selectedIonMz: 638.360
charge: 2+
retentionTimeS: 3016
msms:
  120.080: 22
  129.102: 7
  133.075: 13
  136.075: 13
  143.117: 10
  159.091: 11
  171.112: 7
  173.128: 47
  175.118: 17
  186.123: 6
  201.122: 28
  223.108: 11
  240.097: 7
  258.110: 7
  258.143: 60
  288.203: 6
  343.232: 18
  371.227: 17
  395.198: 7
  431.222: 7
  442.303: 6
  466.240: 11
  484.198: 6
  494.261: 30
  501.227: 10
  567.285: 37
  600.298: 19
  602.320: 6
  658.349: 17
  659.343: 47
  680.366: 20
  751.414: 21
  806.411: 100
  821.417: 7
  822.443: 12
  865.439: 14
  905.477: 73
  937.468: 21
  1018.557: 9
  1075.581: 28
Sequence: SLGLVFGANELR (0.90)
Mods: none | Backbone bonds with an ion: 8 of 11 | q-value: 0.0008 | Source protein: LNS2/PITP domain-containing protein (lpin-1, Q9XXT5) | Residues: 518-529 | Measured neutral mass: 1274.705 Da | Order taken from the database: S1-L2, A8-E10
Peak annotations:
y7 806.411
y8 905.477
b3 258.143
y6 659.343
a2 173.128
y10 1075.581
b2 201.122
F immonium 120.080
a4 343.232
b4 371.227
y1 175.118
int LG-28 143.117
y9 1018.557
int LG 171.112
y7-17(2+) 395.198
y2 288.203
y5 602.320

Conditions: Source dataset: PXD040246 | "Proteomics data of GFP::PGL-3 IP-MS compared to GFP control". The biological source of the sample is Caenorhabditis elegans. Immunoprecipitation-mass spectrometry was used to identify protein components of PGL granules in heat-stressed Caenorhabditis elegans embryos. GFP::PGL-3 was pulled down with GFP-Trap beads from extracts of embryos grown at 26 °C and compared with a GFP-only control pull-down. Sample details: material: embryos; treatment: heat stress (26 °C); extract: GFP-Trap immunoprecipitation. Proteins were proteolysed with trypsin. For these measurements the instrument was Orbitrap Exploris 480 and fragmentation was done by HCD.